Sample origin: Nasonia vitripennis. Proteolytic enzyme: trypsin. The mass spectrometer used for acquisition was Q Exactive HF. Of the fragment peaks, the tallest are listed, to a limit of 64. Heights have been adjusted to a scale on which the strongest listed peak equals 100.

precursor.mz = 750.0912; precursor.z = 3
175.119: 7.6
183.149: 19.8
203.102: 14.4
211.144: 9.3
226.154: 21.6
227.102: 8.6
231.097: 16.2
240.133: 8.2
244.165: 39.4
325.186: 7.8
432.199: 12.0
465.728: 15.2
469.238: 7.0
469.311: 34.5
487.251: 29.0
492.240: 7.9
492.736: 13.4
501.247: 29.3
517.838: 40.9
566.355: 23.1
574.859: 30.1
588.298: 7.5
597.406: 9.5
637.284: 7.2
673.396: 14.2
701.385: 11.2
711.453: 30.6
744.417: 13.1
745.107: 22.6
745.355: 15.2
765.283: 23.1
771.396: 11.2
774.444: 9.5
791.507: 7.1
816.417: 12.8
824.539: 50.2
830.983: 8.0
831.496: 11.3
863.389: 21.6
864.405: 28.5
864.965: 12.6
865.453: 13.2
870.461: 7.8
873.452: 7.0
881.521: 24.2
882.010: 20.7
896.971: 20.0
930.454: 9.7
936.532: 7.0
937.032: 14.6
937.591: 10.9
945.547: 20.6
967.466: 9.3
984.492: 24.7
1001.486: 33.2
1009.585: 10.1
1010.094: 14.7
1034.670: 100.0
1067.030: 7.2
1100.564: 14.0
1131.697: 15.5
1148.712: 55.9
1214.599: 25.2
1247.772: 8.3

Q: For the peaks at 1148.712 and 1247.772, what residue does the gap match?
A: Gap of 99.060 observed, consistent with residue mass 99.068 for valine (V).

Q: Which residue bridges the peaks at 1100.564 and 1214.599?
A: A residue mass of 114.043, that of asparagine (N), matches the observed gap of 114.035.

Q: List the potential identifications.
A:
  TEKQTLDNAVNPILNKPKPK (confidence 99%)

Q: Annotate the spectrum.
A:
183.149 → int PI-CO
203.102 → a2
211.144 → int PI
226.154 → y2-H2O
231.097 → b2
244.165 → y2
325.186 → int NPI
465.728 → b8^2+
469.238 → b4-H2O
469.311 → y4
487.251 → b4
492.240 → b9-H2O^2+
492.736 → b9-NH3^2+
501.247 → b9^2+
517.838 → y9^2+
566.355 → y10-NH3^2+
574.859 → y10^2+
588.298 → b5
597.406 → y5
673.396 → y18^3+
701.385 → b6
711.453 → y6
744.417 → prec-NH3^3+
774.444 → y14^2+
816.417 → b7
824.539 → y7
830.983 → y15^2+
881.521 → y16^2+
930.454 → b8
936.532 → y17-H2O^2+
937.032 → y17-NH3^2+
945.547 → y17^2+
1001.486 → b9
1009.585 → y18^2+
1010.094 → y18^2+ M+1
1034.670 → y9
1100.564 → b10
1131.697 → y10-NH3
1148.712 → y10
1214.599 → b11
1247.772 → y11